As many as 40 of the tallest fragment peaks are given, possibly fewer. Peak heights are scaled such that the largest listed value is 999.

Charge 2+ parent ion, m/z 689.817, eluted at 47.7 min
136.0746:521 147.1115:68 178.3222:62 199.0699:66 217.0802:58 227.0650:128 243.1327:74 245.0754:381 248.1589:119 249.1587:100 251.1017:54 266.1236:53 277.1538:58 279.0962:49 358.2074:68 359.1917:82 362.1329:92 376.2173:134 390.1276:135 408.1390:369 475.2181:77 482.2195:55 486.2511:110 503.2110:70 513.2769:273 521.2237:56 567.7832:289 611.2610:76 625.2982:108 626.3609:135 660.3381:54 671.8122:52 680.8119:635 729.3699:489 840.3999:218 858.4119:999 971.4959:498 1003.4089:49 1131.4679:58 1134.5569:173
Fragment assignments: y1+ +K at 147.11 | y2+ +T at 248.16 | y3+ +Q at 376.22 | y4+ +H at 513.28 | y5+ +L at 626.36 | y6+ +C at 729.37 | y7+ +E at 858.41 | y8+ +L at 971.50 | y8++ at 486.25 | y9+ +Y at 1134.56 | y9++ at 567.78 | y10++ +D at 625.30 | b2+ +ED at 245.08 | b3+ +Y at 408.14 | b4+ +L at 521.22 | b8+ at 1003.41 | b9+ +Q at 1131.47 | y3-H2O+ at 358.21 | y3-NH3+ at 359.19 | y7-H2O+ at 840.40 | b2-H2O+ at 227.07 | b3-H2O+ at 390.13 | b4-H2O+ at 503.21 | a2+ at 217.08 | prec-H2O++ at 680.81 | int(LE) at 243.13 | int(YL-CO) at 249.16 | int(DY-CO) at 251.10 | int(HQ) at 266.12 | int(YL) at 277.15 | int(DY) at 279.10 | int(CLHQ) at 482.22 | Y immonium at 136.07
Suggested sequence: EDYLECLHQTK
Confidence in the match: 0.99
Explained intensity: 93%
Bond coverage: 10 of 10
Precursor neutral mass: 1377.619 Da
Order taken from the database: none

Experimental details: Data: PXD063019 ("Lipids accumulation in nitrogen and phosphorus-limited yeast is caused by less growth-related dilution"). Organisms in this study: Yarrowia lipolytica and Rhodotorula toruloides. Experimental condition: strain: IFO0880; material: cells; method: label-free data-dependent acquisition, Orbitrap Fusion Lumos. Proteins were subjected to digestion with trypsin. Frag. method: HCD.